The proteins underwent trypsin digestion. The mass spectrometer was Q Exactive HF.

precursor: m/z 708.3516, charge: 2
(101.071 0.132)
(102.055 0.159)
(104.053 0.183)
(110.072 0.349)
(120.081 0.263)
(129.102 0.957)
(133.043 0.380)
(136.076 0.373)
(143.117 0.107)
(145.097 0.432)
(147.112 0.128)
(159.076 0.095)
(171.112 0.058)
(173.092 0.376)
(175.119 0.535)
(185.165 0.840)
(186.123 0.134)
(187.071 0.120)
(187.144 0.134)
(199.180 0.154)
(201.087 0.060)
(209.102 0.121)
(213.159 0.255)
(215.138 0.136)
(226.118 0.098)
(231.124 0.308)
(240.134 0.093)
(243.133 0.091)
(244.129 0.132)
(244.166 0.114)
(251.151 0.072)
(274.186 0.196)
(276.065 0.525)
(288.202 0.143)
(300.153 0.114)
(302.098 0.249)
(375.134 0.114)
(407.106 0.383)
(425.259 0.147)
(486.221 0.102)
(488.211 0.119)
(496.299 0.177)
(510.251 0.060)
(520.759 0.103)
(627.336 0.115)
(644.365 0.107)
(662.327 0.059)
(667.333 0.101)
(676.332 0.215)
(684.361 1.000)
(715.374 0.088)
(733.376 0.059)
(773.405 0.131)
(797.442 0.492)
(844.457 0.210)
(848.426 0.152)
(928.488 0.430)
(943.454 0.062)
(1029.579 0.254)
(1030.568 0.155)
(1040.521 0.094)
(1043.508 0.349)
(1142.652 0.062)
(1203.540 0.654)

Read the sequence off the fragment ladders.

Precursor m/z 708.3516 at 2+ works out to 1414.689 Da neutral mass.

y ions: C-terminus first, starting mass water plus a proton (19.018):
y1 175.119: +156.101 = R
y2 288.202: +113.083 = L/I
y3 425.259: +137.057 = H
y4 496.299: +71.040 = A
y5 627.336: +131.037 = M
y6 684.361: +57.025 = G
y7 797.442: +113.081 = L/I
y8 928.488: +131.046 = M
y9 1043.508: +115.020 = D
y10 1203.540: +160.032 = C(+57.02)
From the last y ion to the intact peptide (MH+): 212.16 = a gap that could be L/I + V

b ladder, starting at 1.007 for a proton, read from the N-terminus:
b2 213.159: +212.152 = a gap that could be L/I + V
b4 488.211: +275.052 = a gap that could be C(+57.02) + D

Combined: (212.152 Da)C[+57.0215]DMLGMAHLR. These steps give only the mass of each gap. Leu and Ile weigh the same, so both are written L.

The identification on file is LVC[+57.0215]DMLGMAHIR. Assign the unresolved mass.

212.152: LV, 212.152 by calculation
Whole peptide: calculated 1414.688 Da, measured 1414.689.

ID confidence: 0.99
Marked peaks: 684.361: y6; 185.165: a2; 1203.540: y10; 175.119: y1; 276.065: internal C[+57.0215]D; 797.442: y7; 928.488: y8; 407.106: internal C[+57.0215]DM; 133.043: imm C(cam); 110.072: imm H; 1043.508: y9; 213.159: b2; 104.053: imm M; 496.299: y4; 425.259: y3; 288.202: y2; 209.102: internal AH; 488.211: b4; 627.336: y5; 375.134: internal VC[+57.0215]D; 143.117: internal LG-CO; 667.333: y6-NH3; 251.151: internal HI; 171.112: internal LG